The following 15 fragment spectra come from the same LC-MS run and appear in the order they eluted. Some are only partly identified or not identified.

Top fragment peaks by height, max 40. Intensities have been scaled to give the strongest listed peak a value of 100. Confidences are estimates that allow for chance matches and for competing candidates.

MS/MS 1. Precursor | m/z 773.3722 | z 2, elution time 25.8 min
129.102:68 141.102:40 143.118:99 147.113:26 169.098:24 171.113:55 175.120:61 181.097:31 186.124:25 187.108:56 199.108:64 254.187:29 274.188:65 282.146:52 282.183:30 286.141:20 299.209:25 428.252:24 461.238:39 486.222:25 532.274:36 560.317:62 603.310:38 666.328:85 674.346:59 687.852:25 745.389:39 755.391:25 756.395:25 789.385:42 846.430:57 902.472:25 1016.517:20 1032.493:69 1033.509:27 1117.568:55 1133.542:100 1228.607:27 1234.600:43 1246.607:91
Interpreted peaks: y1 +K (147.113), y4 +AQN(deam) (461.238), y5 +A (532.274), y6 +A (603.310), y7 +A (674.346), y8 +A (745.389), y9 +T (846.430), y11 +GE (1032.493), y12 +T (1133.542), y13 +T (1234.600), y14 2+ +P (666.328), y1-H2O (129.102), a2 (187.108), internal PTTGE (486.222)
What it could be:
* DVPTTGETAAAAAQN(deam)K	probable, 90%
* DVPTTGETAAAAAQ(deam)NK	outside chance, 5%
These differ only in where the modification sits.

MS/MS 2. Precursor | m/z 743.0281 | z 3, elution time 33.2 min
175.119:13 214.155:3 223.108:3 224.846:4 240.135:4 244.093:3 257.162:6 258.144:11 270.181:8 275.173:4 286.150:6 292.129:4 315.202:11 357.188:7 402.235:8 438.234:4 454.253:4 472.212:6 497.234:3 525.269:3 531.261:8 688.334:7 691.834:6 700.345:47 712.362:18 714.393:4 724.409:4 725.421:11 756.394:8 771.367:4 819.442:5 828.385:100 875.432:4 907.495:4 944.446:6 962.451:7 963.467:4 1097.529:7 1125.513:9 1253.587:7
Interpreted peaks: y2 +QK (275.173), y3 +Y (438.234), y4 +S (525.269), y5 +Y (688.334), y11 2+ (700.345), b6 2+ (357.188), b7 +D (828.385), y2-H2O (257.162), y2-NH3 (258.144), y11-NH3 2+ (691.834), a2 (214.155), internal RE (286.150), internal YQ (292.129), internal PRETLD (712.362)
What it could be:
* (cam)-ALDRAEDPRETLDYSYQK	outside chance, 35%

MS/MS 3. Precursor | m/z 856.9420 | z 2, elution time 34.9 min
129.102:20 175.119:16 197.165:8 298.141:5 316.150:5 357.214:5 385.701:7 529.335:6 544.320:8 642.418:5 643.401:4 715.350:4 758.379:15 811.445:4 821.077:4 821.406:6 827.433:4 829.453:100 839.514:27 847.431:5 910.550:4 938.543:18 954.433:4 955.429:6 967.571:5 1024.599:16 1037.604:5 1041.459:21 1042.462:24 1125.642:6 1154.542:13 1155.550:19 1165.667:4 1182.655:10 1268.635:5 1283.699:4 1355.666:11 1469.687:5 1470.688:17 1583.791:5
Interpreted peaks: y1 +R (175.119), y8 (954.433), y9 +S (1041.459), y10 +I (1154.542), y13 +DSL (1469.687), b3 +KID (357.214), p-NH3 2+ (847.431), y8 iso1 (955.429), y9 iso1 (1042.462), y10 iso1 (1155.550), y13 iso1 (1470.688)
What it could be:
* KIDSLISSTQQYGDR selected as M+2	probable, 90%

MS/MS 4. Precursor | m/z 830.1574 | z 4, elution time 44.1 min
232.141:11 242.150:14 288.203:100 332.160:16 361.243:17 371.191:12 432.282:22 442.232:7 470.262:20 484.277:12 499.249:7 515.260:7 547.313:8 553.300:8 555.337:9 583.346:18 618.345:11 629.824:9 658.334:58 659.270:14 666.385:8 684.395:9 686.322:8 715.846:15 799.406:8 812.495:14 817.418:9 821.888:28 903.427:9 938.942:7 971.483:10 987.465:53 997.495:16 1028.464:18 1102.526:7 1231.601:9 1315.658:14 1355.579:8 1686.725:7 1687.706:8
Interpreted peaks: y2 +IR (288.203), y6 (817.418), y10 (1315.658), y10 2+ (658.334), y11 2+ +D (715.846), y13 2+ +PD (821.888), y14 2+ +Y (903.427), y15 2+ +A (938.942), y16 2+ +P (987.465), b3 +AAV (242.150), b5 +AE (442.232), b10 (997.495), b12 +YA (1231.601), y6-H2O (799.406), internal PAY (332.160), internal ELQ (371.191), internal LQEQ (499.249), internal PAYPDD (659.270)
What it could be:
* AAVAELQEQGYALPAYPDDPK(cam)TDEERDIR	outside chance, 30%
* AAVAELQEQGYALPAYPDDPKTD(cam)EERDIR	outside chance, 5%
These differ only in where the modification sits.

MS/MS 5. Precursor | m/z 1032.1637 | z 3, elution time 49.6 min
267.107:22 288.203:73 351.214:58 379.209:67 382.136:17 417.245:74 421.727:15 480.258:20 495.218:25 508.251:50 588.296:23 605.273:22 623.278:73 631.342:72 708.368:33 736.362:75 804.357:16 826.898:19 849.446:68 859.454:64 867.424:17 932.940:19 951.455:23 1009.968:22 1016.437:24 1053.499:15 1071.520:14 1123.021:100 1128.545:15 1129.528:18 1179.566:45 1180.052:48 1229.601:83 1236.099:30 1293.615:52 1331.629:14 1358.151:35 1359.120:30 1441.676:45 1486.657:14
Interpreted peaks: y2 +LR (288.203), y3 +E (417.245), y5 +VD (631.342), y7 +LD (859.454), y10 +GPD (1128.545), y11 +T (1229.601), y13 +PD (1441.676), y17 2+ (1009.968), y19 2+ +PE (1123.021), y20 2+ +L (1179.566), y21 2+ +I (1236.099), y22 2+ +D (1293.615), b4 (379.209), b5 +E (508.251), b6 +D (623.278), b7 +I (736.362), b8 +L (849.446), b14 2+ (826.898), b16 2+ +PD (932.940), b6-H2O (605.273), a4 (351.214), a5 (480.258), a7 (708.368), internal HE (267.107), internal HED (382.136), internal HEDI (495.218), internal PEERYE (804.357)
What it could be:
* LGAHEDILPEERYEPDTGPDLDVDELR selected as M+1	secure, 99%

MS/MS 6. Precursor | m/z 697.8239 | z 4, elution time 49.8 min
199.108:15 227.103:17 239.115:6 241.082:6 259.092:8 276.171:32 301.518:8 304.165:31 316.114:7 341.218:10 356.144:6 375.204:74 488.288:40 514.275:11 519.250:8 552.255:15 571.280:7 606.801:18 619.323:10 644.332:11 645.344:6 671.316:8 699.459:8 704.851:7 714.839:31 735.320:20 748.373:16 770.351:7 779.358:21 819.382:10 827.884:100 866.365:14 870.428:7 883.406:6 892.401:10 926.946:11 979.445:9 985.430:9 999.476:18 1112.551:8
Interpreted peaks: y10 2+ (571.280), y11 2+ +A (606.801), y12 2+ +E (671.316), y13 2+ +S (714.839), y14 2+ +E (779.358), y15 2+ +P (827.884), y15 3+ (552.255), y16 2+ +E (892.401), y18 2+ +GE (985.430), b2 +(cam)-FV (304.165), b3 +A (375.204), b4 +L (488.288), b5 +M (619.323), b6 +E (748.373), y14-H2O 2+ (770.351), y15-NH3 2+ (819.382), y16-H2O 2+ (883.406), a2 (276.171), internal EP-CO (199.108), internal EP (227.103), internal EE-H2O (241.082), internal EE (259.092), internal GEE (316.114), internal EEP (356.144)
What it could be:
* (cam)-FVALMEAGEEPESEAAMAAAEEHRR	favoured, 75%

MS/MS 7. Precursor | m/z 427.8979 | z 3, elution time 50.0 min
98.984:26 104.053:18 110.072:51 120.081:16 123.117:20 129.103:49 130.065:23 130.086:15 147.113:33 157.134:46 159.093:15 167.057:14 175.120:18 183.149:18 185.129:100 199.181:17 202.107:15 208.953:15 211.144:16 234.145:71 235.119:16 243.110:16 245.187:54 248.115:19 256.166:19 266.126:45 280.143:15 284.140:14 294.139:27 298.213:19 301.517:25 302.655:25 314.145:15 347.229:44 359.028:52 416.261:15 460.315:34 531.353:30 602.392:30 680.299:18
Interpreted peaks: y1 +K (147.113), y2 +S (234.145), y3 +L (347.229), y4 +L (460.315), y5 +A (531.353), y6 +A (602.392), b3 +GAH (266.126), b6 +PWM (680.299), y1-H2O (129.103), y1-NH3 (130.086), b3-H2O (248.115), internal AAL (256.166), internal ALL (298.213), immonium M (104.053), immonium H (110.072), immonium W (159.093)
What it could be:
* GAHPWMAALLSK	secure, 99%

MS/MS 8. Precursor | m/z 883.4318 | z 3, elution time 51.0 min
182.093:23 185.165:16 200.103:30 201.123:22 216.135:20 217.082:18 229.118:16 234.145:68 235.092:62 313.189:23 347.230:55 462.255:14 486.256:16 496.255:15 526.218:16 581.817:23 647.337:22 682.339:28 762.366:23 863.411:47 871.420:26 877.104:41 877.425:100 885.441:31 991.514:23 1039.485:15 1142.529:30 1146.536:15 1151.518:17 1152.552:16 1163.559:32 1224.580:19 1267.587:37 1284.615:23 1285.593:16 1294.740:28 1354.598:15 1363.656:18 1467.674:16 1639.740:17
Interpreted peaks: y2 +SK (234.145), y3 +L (347.230), y4 +D (462.255), y6 +NA (647.337), y7 +D (762.366), y8 +T (863.411), y9 +K (991.514), y9 2+ (496.255), y11 +GD (1163.559), y13 +SL (1363.656), y13 2+ (682.339), y22 2+ (1224.580), b2 +QA (200.103), b3 +L (313.189), b11 (1284.615), y2-H2O (216.135), y11-NH3 (1146.536), b2-H2O (182.093), b5-NH3 (526.218), b9-NH3 (1039.485), b10-NH3 (1152.552), b11-NH3 (1267.587), b12-NH3 (1354.598), b13-NH3 (1467.674), b15-NH3 (1639.740), b21-NH3 2+ (1142.529), p-H2O 3+ (877.104), p-NH3 3+ (877.425), internal SL (201.123), internal TD (217.082), internal LD (229.118)
What it could be:
* QALDDIDRELDSLGDKTDNADLSK selected as M+1	probable, 90%

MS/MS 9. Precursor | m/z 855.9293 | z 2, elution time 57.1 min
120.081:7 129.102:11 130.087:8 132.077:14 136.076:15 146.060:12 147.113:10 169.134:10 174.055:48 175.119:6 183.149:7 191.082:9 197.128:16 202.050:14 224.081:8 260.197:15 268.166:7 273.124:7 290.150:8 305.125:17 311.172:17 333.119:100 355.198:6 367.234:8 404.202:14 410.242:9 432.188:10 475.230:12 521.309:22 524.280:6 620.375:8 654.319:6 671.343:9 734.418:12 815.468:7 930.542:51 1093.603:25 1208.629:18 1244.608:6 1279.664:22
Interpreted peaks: y1 +K (147.113), y2 +I (260.197), y4 +NF (521.309), y5 +V (620.375), y6 +N (734.418), y8 +PV (930.542), y9 +Y (1093.603), y10 +D (1208.629), y11 +A (1279.664), b3 +GGW(diox) (333.119), b4 +V (432.188), y1-H2O (129.102), y1-NH3 (130.087), a3 (305.125), internal PV-CO (169.134), internal PV (197.128), internal PVN (311.172), internal PVNV (410.242), internal NVNF (475.230), internal PVNVN (524.280), immonium F (120.081), immonium Y (136.076)
What it could be:
* GGW(diox)VADYPVNVNFIK	probable, 85%

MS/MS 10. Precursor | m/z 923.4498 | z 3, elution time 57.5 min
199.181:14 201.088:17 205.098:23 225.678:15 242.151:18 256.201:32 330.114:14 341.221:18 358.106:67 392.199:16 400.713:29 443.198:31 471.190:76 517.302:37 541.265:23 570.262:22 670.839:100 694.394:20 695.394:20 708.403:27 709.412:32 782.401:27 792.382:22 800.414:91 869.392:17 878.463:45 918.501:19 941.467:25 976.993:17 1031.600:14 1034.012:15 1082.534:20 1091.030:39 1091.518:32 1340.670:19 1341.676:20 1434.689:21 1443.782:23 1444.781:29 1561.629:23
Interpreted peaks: y3 +WRR (517.302), y6 +PAD (800.414), y6 2+ (400.713), y12 (1340.670), y12 2+ (670.839), y15 2+ +GAD (792.382), y19 2+ (941.467), y20 2+ +A (976.993), y21 2+ +N (1034.012), y22 2+ +N (1091.030), y6-H2O (782.401), y6-NH3 2+ (392.199), b8-NH3 (869.392), internal GAL (242.151), internal PVATGD (541.265), y12 iso1 (1341.676)
What it could be:
* C(cam)DVLVNNAGGALGADPVATGDPADWRR selected as M+1	probable, 90%

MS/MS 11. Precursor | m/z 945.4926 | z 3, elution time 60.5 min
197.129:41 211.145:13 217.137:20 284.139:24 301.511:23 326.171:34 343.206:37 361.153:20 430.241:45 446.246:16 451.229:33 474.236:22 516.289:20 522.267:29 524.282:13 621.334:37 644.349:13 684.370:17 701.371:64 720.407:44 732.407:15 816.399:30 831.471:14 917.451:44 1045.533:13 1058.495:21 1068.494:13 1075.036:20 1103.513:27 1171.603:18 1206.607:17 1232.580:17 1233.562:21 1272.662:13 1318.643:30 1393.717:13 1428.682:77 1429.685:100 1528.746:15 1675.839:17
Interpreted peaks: y6 (516.289), y8 +GA (644.349), y9 +G (701.371), y10 +D (816.399), y11 +T (917.451), y12 +W (1103.513), y13 +E (1232.580), y15 +PV (1428.682), b5 (474.236), b7 +PL (684.370), y26-NH3 2+ (1206.607), a2 (217.137), a5 (446.246), internal PVE (326.171), internal MTGA (361.153), internal PPGAQ (451.229), internal PPGAQA (522.267), internal PGAQAV (524.282), y15 iso1 (1429.685)
What it could be:
* IMTGAPLPPGAQAVVPVEWTDGGAGGGAVR selected as M+3	uncertain, 55%
* IMTGAPLPPGAQ(deam)AVVPVEWTDGGAGGGAVR selected as M+2	outside chance, 30%
Deamidation and a 13C precursor both add about 1 Da.

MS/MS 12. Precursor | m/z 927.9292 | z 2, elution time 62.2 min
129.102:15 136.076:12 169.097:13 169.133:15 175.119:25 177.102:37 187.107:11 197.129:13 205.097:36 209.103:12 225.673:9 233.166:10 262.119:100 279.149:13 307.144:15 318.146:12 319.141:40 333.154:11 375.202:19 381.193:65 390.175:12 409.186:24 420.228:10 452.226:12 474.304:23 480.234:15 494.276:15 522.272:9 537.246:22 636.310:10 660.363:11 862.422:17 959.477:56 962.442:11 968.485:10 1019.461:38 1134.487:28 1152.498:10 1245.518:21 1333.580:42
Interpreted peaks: y2 +HY (319.141), y3 +A (390.175), y4 +F (537.246), y5 +V (636.310), y9 (962.442), y10 +G (1019.461), y11 +D (1134.487), y13 +AQ (1333.580), b2 +GF (205.097), b3 +G (262.119), b4 +F (409.186), b5 +I (522.272), y12-NH3 (1245.518), a2 (177.102), a4 (381.193), a5 (494.276), internal AH (209.103), immonium Y (136.076)
What it could be:
* GFGFIAQDGGGPDVFAHY	secure, 99%

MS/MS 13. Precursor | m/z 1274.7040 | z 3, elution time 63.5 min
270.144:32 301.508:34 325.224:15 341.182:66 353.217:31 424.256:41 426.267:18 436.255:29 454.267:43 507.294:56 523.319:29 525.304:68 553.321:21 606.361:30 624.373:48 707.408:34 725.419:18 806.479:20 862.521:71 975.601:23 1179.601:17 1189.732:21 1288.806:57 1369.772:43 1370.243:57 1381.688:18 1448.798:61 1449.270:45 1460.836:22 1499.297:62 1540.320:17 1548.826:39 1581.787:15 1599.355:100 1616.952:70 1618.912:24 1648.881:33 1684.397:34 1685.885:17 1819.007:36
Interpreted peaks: y4 (553.321), y7 +PIV (862.521), y8 +L (975.601), y10 +TL (1189.732), y11 +V (1288.806), y13 +GD (1460.836), y15 +GV (1616.952), y17 +SD (1819.007), y27 2+ (1369.772), y29 2+ +GT (1448.798), y30 2+ +T (1499.297), y31 2+ +V (1548.826), y32 2+ +T (1599.355), y33 2+ +V (1648.881), y34 2+ +A (1684.397), b3 +TPA (270.144), b4 +A (341.182), b5 +L (454.267), b6 +A (525.304), b7 +V (624.373), b8 +T (725.419), y31-NH3 2+ (1540.320), b5-H2O (436.255), b6-H2O (507.294), b7-H2O (606.361), b8-H2O (707.408), b9-H2O (806.479), a5 (426.267), internal PAAL (353.217), internal PAALA (424.256), internal PAALAV (523.319)
What it could be:
* TPAALAVTVTGTPAAARPVAADSDGVGDVTLLPIVHQLR selected as M+1	probable, 90%

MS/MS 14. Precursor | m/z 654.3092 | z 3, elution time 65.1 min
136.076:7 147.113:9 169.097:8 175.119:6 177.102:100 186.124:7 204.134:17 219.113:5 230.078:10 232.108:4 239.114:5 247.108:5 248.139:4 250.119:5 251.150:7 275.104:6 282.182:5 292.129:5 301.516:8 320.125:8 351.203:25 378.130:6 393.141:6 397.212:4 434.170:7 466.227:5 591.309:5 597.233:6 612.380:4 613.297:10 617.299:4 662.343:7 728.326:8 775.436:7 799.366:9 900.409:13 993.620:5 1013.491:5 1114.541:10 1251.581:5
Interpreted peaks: y1 +K (147.113), y2 +G (204.134), y3 +F (351.203), y4 +D (466.227), y5 +F (613.297), y6 +D (728.326), y7 +A (799.366), y8 +T (900.409), y9 +L (1013.491), y10 +T (1114.541), b2 +(cam)-FD (320.125), b3 +N (434.170), b4 +Y (597.233), b10 2+ (617.299), y2-H2O (186.124), a1 (177.102), a2 (292.129), internal DN (230.078), internal HT (239.114), internal LH (251.150), internal DFD (378.130), internal DNY (393.141), immonium Y (136.076)
What it could be:
* (cam)-FDNYLHTLTADFDFGK	favoured, 70%

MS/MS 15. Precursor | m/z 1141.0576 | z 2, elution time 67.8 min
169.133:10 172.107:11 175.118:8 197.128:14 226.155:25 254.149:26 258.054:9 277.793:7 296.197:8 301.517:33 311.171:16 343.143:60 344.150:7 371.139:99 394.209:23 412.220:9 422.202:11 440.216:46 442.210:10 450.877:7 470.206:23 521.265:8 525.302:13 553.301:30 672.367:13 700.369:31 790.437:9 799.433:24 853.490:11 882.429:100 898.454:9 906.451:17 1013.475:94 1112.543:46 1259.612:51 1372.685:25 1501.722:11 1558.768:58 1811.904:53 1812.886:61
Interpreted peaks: y1 +R (175.118), y5 (521.265), y8 +PTY (882.429), y9 +M (1013.475), y10 +V (1112.543), y11 +F (1259.612), y12 +L (1372.685), y13 +E (1501.722), y14 +G (1558.768), y17 +PGV (1811.904), y17 2+ (906.451), b2 +C(cam)N(-nh3) (258.054), b3 +L (371.139), b4 +V (470.206), a3 (343.143), a4 (442.210), internal VP-CO (169.133), internal VP (197.128), internal VPG (254.149), internal PGVG (311.171), internal PGVGE (440.216), internal PGVGEL (553.301)
What it could be:
* C(cam)N(-nh3)LVPGVGELFVMPTYTTSGR	favoured, 75%

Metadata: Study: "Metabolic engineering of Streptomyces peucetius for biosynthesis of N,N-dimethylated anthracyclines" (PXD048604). Species: Streptomyces peucetius subsp. caesius. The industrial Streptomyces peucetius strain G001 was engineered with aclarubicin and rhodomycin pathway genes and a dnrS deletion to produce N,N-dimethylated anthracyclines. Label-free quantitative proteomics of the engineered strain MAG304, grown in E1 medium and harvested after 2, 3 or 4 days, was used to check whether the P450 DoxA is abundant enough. The digest was prepared with trypsin. Spectra were recorded on Q Exactive HF using HCD fragmentation.